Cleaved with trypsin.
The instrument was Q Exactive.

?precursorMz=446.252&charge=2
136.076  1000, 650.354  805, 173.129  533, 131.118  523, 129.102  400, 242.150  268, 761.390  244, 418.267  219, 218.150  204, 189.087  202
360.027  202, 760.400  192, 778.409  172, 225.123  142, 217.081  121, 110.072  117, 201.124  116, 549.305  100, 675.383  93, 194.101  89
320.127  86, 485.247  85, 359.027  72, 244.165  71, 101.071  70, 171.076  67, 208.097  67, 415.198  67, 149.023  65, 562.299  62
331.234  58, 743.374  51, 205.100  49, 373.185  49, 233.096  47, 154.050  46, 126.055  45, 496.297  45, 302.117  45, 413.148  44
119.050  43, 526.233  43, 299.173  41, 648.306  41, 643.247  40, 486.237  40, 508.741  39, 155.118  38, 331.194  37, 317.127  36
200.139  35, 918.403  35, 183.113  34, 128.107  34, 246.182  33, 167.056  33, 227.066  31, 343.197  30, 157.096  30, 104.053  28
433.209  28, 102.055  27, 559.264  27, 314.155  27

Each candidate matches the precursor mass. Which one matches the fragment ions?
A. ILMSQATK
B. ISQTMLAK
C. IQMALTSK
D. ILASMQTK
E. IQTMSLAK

The answer is E. b and y ion matches: 1 for A, 4 for B, 4 for C, 1 for D and 8 for E.

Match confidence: very high, 99%
Peak annotations:
mz,ion
218.150,y2
331.234,y3
418.267,y4
549.305,y5
650.354,y6
778.409,y7
242.150,b2
343.197,b3
129.102,y1-H2O
200.139,y2-H2O
201.124,y2-NH3
760.400,y7-H2O
761.390,y7-NH3
225.123,b2-NH3
302.117,int(TMS-H2O)
320.127,int(TMS)
433.209,int(TMSL)
101.071,immonium Q
104.053,immonium M